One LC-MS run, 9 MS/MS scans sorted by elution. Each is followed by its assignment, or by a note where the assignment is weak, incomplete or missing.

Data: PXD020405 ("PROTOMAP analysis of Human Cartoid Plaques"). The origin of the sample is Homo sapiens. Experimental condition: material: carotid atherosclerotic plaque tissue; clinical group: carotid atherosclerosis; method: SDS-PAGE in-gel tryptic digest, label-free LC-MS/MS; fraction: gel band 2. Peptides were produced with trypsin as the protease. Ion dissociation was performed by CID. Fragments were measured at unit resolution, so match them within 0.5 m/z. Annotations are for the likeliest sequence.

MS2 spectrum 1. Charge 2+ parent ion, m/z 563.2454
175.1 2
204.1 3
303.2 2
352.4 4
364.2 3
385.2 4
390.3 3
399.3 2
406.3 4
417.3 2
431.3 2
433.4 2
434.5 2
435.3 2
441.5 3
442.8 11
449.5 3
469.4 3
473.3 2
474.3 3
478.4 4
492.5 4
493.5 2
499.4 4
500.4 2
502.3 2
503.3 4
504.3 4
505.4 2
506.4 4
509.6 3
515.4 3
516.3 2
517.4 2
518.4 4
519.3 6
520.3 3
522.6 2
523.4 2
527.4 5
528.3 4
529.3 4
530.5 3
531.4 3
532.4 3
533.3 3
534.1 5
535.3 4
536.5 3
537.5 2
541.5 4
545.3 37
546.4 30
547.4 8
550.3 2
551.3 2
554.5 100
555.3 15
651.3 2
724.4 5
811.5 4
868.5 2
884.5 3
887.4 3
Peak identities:
ion	m/z
y2	204.1
y3	303.2
b3-NH3	385.2
y4	390.3
y7 2+	442.8
y5-NH3	533.3
y5	550.3
p-H2O 2+	554.5
y6	724.4
y7	884.5
Possible peptides:
1. QLC[Carbamidomethyl]C[Propionamide]C[Carbamidomethyl]SVGK | good, 90%
Formula: C43H76N14O15S3; Monoisotopic mass: 1124.4777 Da; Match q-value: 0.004; Observed mass: 1124.476 Da

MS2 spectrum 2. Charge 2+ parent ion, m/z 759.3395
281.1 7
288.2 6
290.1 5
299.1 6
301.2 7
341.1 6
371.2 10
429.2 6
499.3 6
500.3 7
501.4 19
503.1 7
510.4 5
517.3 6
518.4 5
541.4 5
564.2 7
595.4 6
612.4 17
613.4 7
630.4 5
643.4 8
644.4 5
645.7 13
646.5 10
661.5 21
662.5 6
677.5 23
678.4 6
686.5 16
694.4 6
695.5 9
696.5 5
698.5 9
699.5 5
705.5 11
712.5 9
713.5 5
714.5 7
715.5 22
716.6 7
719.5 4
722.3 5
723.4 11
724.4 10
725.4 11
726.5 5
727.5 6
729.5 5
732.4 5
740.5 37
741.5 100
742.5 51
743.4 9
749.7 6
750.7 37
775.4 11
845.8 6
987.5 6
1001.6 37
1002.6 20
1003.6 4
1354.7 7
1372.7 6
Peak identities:
ion	m/z
b3-NH3	371.2
b4-H2O	499.3
b4-NH3	500.3
y8 2+	501.4
b4	517.3
y4	564.2
y5-H2O	643.4
y10 2+	645.7
y5	661.5
y5 13C	662.5
b11 2+ or y11-H2O 2+	686.5
y11 2+	695.5
a6	715.5
b6-H2O	725.4
p-H2O 2+	750.7
y6	775.4
y8	1001.6
y8 13C	1002.6
b11-NH3	1354.7
y11-NH3	1372.7
Possible peptides:
1. QVC[Carbamidomethyl]EPENPC[Carbamidomethyl]KD[Methyl]K | fair, 70%
2. QVC[Carbamidomethyl]EPENPC[Carbamidomethyl]K[Methyl]DK | speculative, 20%
Positional isomers that this scan does not fully resolve.
Observed mass: 1516.664 Da

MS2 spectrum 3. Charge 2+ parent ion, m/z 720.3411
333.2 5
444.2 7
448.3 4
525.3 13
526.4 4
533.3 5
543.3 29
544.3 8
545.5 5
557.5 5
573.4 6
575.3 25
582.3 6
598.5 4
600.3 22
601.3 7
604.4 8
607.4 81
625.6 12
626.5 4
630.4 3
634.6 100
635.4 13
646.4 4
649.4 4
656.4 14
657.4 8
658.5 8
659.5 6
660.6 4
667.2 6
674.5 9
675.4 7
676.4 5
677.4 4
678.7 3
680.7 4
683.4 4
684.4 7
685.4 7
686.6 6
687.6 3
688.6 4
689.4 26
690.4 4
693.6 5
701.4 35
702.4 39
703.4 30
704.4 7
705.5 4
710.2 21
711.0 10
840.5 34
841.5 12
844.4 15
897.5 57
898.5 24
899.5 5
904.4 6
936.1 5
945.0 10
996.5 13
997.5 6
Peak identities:
ion	m/z
b5	444.2
b6-H2O	525.3
b6-H2O 13C	526.4
b6	543.3
b6 13C	544.3
y5	573.4
b7-H2O	582.3
b7	600.3
b7 13C	601.3
y13-H2O 2+	625.6
y6	630.4
y13 2+	634.6
y8	840.5
y8 13C	841.5
y9	897.5
y9 13C	898.5
y10	996.5
y10 13C	997.5
Possible peptides:
1. GDP[Oxidation]GTVGPP[Oxidation]GP[Oxidation]VGER | speculative, 30%
2. GDP[Oxidation]GTVGP[Oxidation]P[Oxidation]GPVGER | speculative, 5%
Positional isomers that this scan does not fully resolve.
Observed mass: 1438.668 Da

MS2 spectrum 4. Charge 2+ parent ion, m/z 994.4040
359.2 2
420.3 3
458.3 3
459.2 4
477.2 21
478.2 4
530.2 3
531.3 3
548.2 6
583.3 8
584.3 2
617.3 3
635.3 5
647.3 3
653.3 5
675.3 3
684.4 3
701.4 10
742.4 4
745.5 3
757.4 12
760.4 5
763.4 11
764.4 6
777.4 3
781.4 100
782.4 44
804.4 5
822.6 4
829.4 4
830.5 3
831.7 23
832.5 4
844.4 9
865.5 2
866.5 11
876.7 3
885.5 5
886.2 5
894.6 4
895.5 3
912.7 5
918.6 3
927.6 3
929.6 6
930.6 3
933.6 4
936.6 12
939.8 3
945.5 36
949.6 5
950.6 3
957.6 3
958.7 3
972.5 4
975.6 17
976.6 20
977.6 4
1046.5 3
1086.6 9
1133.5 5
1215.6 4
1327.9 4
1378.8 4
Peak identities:
ion	m/z
y3	359.2
y5	531.3
b7-H3PO4	675.3
y7	757.4
b8-H3PO4	804.4
y8	844.4
p-H3PO4 2+	945.5
y9	972.5
b10-H3PO4	1046.5
y10	1086.6
b11-H3PO4	1133.5
y11	1215.6
Possible peptides:
1. AAS[Phospho]DGQYENQSPEATSPR | fair, 75%
Observed mass: 1986.793 Da

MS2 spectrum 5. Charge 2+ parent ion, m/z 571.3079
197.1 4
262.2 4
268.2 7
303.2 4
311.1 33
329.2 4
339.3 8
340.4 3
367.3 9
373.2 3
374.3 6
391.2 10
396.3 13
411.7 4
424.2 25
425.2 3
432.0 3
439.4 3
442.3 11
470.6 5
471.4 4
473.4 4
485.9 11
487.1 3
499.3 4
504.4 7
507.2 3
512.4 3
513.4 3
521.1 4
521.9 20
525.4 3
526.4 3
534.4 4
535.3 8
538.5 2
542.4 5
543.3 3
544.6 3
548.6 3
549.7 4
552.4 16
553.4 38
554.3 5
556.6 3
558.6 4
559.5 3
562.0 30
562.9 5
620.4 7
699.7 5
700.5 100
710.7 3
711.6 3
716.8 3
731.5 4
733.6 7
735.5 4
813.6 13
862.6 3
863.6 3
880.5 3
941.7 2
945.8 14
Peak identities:
ion	m/z
y2	262.2
b3-H2O	311.1
b3	329.2
y3-H2O	373.2
y3-NH3	374.3
y3	391.2
b4-H2O	424.2
b4	442.3
y4	504.4
b6-H2O	620.4
y6	700.5
b7-H2O	733.6
y7	813.6
b8-H2O	862.6
b8-NH3	863.6
b8	880.5
y8	941.7
Possible peptides:
1. EAQLPVIEN[Deamidated]K | firm, 99%
Formula: C50H84N12O18; Monoisotopic mass: 1140.6027 Da; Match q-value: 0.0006; Observed mass: 1140.601 Da

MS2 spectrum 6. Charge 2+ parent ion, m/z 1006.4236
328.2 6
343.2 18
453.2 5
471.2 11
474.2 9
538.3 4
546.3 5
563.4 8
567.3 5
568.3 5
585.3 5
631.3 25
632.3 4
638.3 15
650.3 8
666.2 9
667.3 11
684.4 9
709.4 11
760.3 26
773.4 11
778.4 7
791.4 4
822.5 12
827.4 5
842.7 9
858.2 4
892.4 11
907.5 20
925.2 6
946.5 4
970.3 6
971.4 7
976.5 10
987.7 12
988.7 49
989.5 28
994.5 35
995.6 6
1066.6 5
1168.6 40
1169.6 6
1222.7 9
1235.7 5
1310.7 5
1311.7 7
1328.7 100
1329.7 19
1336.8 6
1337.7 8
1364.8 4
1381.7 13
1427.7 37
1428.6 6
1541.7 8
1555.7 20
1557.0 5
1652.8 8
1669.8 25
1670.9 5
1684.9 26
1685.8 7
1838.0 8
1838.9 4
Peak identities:
ion	m/z
b3	328.2
y3	343.2
y4	471.2
b5-H2O	567.3
b5-NH3	568.3
b5	585.3
y5	631.3
y5 13C	632.3
b6-NH3	667.3
b6	684.4
y6	760.3
y12 2+	778.4
b7-NH3	827.4
y14 2+	892.4
y7	907.5
y8-H2O	976.5
y8	994.5
y8 13C	995.6
y9	1168.6
y9 13C	1169.6
b10-NH3	1235.7
y10-H2O	1310.7
y10-NH3	1311.7
y10	1328.7
y10 13C	1329.7
b11	1381.7
y11	1427.7
y11 13C	1428.6
b12	1541.7
y12	1555.7
b13-NH3	1652.8
b13	1669.8
b13 13C	1670.9
y13	1684.9
y13 13C	1685.8
b15	1838.0
b15 13C	1838.9
Possible peptides:
1. NNVEQVC[Carbamidomethyl]C[Propionamide]SFEC[Carbamidomethyl]QPAR | good, 90%
Formula: C80H126N26O29S3; Monoisotopic mass: 2010.8346 Da; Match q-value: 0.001; Observed mass: 2010.833 Da

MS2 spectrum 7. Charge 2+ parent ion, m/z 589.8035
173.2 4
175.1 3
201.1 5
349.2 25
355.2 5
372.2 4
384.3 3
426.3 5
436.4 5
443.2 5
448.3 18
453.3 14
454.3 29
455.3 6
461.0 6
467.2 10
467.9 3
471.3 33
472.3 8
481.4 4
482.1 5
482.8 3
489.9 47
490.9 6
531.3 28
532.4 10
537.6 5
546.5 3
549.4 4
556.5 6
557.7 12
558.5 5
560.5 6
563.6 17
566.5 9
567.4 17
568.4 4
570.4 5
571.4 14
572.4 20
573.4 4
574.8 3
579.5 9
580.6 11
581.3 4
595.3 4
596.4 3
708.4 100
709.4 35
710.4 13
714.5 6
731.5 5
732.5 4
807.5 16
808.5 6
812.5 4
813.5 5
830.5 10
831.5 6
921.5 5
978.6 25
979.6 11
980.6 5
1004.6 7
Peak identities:
ion	m/z
a2	173.2
y1	175.1
b2	201.1
y2	349.2
b4-NH3	355.2
b4	372.2
y3	448.3
b5-H2O	453.3
b5-NH3	454.3
b5-NH3 13C	455.3
b5	471.3
b5 13C	472.3
y8 2+	489.9
y9 2+	546.5
b6-H2O	566.5
b6-NH3	567.4
b6-NH3 13C	568.4
y4	595.3
y5	708.4
y5 13C	709.4
b7-NH3	714.5
b7	731.5
y6	807.5
y6 13C	808.5
b8-H2O	812.5
b8-NH3	813.5
b8	830.5
b8 13C	831.5
y7	921.5
y8	978.6
y8 13C	979.6
b9	1004.6
Possible peptides:
1. SLGNVIM[Oxidation]VC[Propionamide]R | good, 90%
Formula: C48H87N15O15S2; Monoisotopic mass: 1177.5947 Da; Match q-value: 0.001; Observed mass: 1177.592 Da

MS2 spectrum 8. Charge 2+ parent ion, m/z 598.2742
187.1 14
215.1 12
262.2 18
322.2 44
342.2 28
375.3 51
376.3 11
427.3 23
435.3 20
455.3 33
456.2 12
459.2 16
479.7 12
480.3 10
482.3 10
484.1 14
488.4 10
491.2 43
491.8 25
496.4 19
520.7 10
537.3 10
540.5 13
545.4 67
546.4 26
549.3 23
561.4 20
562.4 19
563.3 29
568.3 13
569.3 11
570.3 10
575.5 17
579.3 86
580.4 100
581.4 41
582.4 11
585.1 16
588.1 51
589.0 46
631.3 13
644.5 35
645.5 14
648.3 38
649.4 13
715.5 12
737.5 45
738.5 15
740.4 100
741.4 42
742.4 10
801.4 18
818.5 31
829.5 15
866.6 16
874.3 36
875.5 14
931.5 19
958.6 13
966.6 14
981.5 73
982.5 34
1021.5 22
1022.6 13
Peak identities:
ion	m/z
a2	187.1
b2	215.1
y2	322.2
y3	435.3
b4	459.2
y7 2+	491.2
y4	563.3
y5	737.5
y5 13C	738.5
y6	866.6
b7	874.3
b7 13C	875.5
y7	981.5
y7 13C	982.5
b8	1021.5
b8 13C	1022.6
Possible peptides:
1. DVDEC[Propionamide]QLFR | fair, 75%
Observed mass: 1194.534 Da

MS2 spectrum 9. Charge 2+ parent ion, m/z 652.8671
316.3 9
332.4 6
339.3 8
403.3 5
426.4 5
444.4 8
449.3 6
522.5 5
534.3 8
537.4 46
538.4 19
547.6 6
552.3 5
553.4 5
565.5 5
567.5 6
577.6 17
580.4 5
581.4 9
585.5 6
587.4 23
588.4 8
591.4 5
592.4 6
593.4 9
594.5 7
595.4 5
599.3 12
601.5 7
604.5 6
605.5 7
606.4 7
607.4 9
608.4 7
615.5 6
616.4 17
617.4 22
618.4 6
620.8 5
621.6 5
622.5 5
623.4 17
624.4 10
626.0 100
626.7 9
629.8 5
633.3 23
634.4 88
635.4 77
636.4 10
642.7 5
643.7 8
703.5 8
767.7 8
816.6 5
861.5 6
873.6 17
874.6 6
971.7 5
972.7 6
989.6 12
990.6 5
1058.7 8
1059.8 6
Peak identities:
ion	m/z
y3	316.3
y4-H2O	426.4
y4	444.4
a6	623.4
b6-H2O	633.3
y7	767.7
b8	861.5
b9-NH3	972.7
b9	989.6
b9 13C	990.6
y10	1058.7
y10 13C	1059.8
Possible peptides:
1. M[Oxidation]VSGFIPLKPTV | tentative, 60%
2. MVSGFIP[Oxidation]LKPTV | speculative, 10%
Positional isomers that this scan does not fully resolve.
Observed mass: 1303.720 Da